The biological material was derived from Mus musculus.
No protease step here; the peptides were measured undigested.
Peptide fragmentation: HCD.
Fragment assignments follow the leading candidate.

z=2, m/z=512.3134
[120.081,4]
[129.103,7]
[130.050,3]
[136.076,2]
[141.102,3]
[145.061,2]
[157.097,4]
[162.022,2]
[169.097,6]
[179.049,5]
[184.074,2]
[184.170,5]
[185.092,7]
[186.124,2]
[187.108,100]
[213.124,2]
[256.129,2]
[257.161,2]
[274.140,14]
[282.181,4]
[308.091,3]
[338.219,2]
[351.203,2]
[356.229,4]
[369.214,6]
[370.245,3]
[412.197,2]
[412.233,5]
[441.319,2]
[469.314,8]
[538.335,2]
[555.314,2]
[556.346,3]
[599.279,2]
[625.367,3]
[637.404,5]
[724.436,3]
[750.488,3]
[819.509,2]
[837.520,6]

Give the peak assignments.
internal SP-CO at 157.097; y2-H2O at 169.097; internal SP at 185.092; internal GK at 186.124; y2 at 187.108; y3-H2O at 256.129; b3 at 257.161; y3 at 274.140; internal LPA at 282.181; b4-H2O at 338.219; b4 at 356.229; y4-H2O at 369.214; a5 at 441.319; b5 at 469.314; y6 at 555.314; b7 at 637.404; b8 at 750.488; b9-H2O at 819.509; b9 at 837.520

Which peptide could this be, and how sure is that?
AGKVLPALSPA (99%)

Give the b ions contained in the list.
b3, b4, b5, b7, b8 and b9.

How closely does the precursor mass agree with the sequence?
The m/z calculates to 512.3135, so the error is -0.2 ppm.